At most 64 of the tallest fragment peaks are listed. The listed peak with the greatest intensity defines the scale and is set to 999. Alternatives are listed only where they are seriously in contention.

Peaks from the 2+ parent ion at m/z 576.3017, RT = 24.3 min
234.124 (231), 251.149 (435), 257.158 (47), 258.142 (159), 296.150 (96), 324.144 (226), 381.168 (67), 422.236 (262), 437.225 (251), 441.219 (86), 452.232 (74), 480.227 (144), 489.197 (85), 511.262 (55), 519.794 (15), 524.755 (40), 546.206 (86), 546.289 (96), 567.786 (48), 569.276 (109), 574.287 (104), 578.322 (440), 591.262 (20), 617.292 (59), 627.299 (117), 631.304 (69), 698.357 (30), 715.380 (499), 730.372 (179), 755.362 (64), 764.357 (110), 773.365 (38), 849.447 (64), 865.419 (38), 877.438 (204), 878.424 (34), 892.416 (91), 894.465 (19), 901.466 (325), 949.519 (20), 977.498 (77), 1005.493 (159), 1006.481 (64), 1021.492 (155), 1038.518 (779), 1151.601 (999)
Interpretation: IHWHGVFQK
Chance of being right: 0.99
Precursor mass error: -12.8 ppm
Explained intensity: 81%
Bonds covered: 8 of 8
Source protein: Laccase BP76 (A0A0S3AND7)
Order not fixed by the main ion series: none
Peak labels: 251.15 b2 | 257.16 y2-18 | 258.14 y2-17 | 296.15 internal-HW-28 | 324.14 internal-HW | 422.24 y3 | 437.23 b3 | 441.22 internal-HGVF | 480.23 internal-WHGV | 546.29 a4 | 567.79 parent-17^2 | 574.29 b4 | 578.32 y5 | 631.30 b5 | 698.36 y6-17 | 715.38 y6 | 730.37 b6 | 849.45 a7 | 877.44 b7 | 901.47 y7 | 977.50 a8 | 1005.49 b8 | 1021.49 y8-17 | 1038.52 y8 | 1151.60 parent

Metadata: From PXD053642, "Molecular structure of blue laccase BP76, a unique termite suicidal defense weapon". Organism: Neocapritermes taracua. Experimental condition: material: purified blue laccase BP76 protein; extract: LysC and trypsin digest. Proteins were subjected to digestion with trypsin. Source instrument: timsTOF SCP.